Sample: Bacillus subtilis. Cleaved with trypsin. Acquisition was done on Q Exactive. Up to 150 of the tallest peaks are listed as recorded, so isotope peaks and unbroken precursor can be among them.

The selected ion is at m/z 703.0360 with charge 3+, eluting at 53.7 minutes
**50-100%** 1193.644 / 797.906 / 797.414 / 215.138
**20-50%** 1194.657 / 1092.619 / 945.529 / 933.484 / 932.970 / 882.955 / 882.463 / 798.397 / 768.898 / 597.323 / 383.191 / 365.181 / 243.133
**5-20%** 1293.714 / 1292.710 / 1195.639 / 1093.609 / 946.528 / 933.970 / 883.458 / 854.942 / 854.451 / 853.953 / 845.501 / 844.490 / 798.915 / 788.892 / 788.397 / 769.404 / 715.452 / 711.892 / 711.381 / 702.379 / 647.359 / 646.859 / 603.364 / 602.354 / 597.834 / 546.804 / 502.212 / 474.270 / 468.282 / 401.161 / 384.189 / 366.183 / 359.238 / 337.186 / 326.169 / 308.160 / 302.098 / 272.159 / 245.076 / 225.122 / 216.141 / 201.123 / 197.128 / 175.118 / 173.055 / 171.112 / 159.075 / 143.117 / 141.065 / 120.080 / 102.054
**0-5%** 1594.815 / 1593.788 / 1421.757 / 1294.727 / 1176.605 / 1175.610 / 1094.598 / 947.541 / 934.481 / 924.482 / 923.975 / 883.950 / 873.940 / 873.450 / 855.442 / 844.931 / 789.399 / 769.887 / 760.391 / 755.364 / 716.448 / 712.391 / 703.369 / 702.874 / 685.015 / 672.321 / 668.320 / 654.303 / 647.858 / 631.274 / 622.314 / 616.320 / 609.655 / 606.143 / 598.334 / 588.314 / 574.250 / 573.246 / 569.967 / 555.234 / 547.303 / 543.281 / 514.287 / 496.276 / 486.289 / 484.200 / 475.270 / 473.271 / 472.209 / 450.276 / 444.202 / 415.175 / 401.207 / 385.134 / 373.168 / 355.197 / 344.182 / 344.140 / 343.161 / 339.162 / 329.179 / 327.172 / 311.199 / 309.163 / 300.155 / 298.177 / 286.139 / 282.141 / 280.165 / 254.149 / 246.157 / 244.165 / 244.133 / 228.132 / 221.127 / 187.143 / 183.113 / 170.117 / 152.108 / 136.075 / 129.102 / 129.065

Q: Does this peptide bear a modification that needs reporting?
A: No, there is none to report.

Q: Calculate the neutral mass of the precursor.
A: Take the m/z, subtract 1.00728, multiply what remains by 3, and you get 2106.086 Da.

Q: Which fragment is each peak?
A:
175.118  y1
246.157  y2
359.238  y3
474.270  y4
602.354  y5
715.452  y6
844.490  y7
945.529  y8
473.271  y8^2
1092.619  y9
546.804  y9^2
1193.644  y10
597.323  y10^2
1292.710  y11
646.859  y11^2
1421.757  y12
711.381  y12^2
768.898  y13^2
1593.788  y14
797.414  y14^2
853.953  y15^2
882.463  y16^2
932.970  y17^2
243.133  b2
344.182  b3
401.207  b4
514.287  b5
1176.605  y10-NH3
588.314  y10-H2O^2
760.391  y13-NH3^2
788.397  y14-H2O^2
844.931  y15-H2O^2
873.450  y16-H2O^2
873.940  y16-NH3^2
923.975  y17-H2O^2
225.122  b2-H2O
326.169  b3-H2O
383.191  b4-H2O
496.276  b5-H2O
668.320  b7-H2O
102.054  a1
215.138  a2
486.289  a5
141.065  TG-H2O internal
143.117  GL-CO internal
159.075  TG internal
171.112  GL internal
173.055  GD internal
183.113  VT-H2O internal
201.123  VT internal
228.132  GLG internal
245.076  DE internal
254.149  LTG-H2O internal
272.159  LTG internal
286.139  LGD internal
300.155  DLA internal
302.098  GDE internal
329.179  TGLG internal
343.161  GLGD internal
120.080  Imm-F
216.141  a2 M+1
327.172  b3-H2O M+1
475.270  y4 M+1
547.303  y9^2 M+1
647.359  y11^2 M+1
647.858  y11^2 M+2
769.404  y13^2 M+1
788.892  y14-H2O^2 M+1
789.399  y14-H2O^2 M+2
845.501  y7 M+1
854.451  y15^2 M+1
924.482  y17-H2O^2 M+1
946.528  y8 M+1
1194.657  y10 M+1
1293.714  y11 M+1
1294.727  y11 M+2

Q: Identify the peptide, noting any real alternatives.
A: ELTGLGDEVTFTEIKDLAR
Chance of being right: 99%

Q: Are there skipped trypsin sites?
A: No cut occurred after K15, so the count is 1.